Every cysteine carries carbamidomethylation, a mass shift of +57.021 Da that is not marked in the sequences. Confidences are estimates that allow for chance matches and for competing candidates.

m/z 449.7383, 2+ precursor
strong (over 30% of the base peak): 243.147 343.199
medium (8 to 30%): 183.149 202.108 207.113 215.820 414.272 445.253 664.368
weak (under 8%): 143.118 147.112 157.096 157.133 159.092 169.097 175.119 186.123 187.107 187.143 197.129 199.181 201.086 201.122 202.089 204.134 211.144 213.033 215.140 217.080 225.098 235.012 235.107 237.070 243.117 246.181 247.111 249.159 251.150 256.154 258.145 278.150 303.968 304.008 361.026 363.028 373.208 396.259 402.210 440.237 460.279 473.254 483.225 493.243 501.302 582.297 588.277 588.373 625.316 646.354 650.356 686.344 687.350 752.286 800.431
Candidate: AYYSPIGK (confidence 99%)
Elemental formula: C43H63N9O12 | Monoisotopic mass: 897.4596 Da | Error: +2.7 ppm | Share of listed intensity explained: 21% | Cleavages seen: 5 of 7 | Protein match: Disintegrin and metalloproteinase domain-containing protein 17 (ADAM17, A0AAA9SM15) | Protein positions: 366-373 | Neutral mass: 897.462 Da
Fragment annotation:
a2 207.113
y6 664.368
y4 414.272
y1 147.112
b2 235.107
y5 501.302
y2 204.134
y2-H2O 186.123
y6-H2O 646.354
y4-H2O 396.259
y2-NH3 187.107

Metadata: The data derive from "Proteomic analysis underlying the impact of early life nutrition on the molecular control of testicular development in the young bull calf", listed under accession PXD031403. Organism: Bos taurus. Conditions of this sample: material: testes parenchyma. Proteins were digested with trypsin. MS/MS on Q Exactive, fragmentation by HCD.